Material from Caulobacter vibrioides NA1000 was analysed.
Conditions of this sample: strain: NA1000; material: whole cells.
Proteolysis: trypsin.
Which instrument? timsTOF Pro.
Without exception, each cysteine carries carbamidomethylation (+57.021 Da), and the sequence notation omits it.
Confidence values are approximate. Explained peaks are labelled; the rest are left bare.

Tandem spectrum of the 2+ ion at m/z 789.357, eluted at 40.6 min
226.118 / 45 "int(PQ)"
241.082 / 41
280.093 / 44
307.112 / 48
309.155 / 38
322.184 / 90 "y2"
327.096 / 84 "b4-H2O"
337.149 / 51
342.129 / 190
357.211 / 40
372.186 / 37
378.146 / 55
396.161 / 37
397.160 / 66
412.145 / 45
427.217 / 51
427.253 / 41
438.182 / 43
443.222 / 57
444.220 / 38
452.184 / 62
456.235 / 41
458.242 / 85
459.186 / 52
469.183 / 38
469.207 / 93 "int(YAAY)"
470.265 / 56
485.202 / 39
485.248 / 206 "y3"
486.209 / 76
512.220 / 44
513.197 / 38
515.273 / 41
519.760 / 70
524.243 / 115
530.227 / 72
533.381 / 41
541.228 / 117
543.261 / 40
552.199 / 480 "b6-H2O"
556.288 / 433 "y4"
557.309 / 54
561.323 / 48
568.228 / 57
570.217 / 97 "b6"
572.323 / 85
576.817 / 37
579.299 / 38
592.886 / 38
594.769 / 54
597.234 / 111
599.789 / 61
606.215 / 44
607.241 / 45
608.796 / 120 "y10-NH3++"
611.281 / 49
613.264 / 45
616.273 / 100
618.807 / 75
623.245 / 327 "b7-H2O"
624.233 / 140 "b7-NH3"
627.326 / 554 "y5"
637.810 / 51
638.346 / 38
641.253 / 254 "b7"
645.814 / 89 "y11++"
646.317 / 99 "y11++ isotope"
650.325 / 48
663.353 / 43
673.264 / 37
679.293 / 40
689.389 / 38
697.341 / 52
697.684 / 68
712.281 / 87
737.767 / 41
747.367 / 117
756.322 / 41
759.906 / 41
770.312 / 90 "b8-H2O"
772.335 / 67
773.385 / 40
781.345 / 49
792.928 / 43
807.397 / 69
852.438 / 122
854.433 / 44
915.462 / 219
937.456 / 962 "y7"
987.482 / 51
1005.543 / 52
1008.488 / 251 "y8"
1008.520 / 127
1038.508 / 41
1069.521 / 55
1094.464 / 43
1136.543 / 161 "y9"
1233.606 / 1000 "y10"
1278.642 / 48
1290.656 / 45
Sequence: GDDGPQAFYAAYFR
Match confidence: confident
Backbone bonds with an ion: 9 of 13 | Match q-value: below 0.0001 | Protein: Glyoxalase family protein (CCNA_01038, A0A0H3C765) | Residues: 101-114 | Measured neutral mass: 1576.699 Da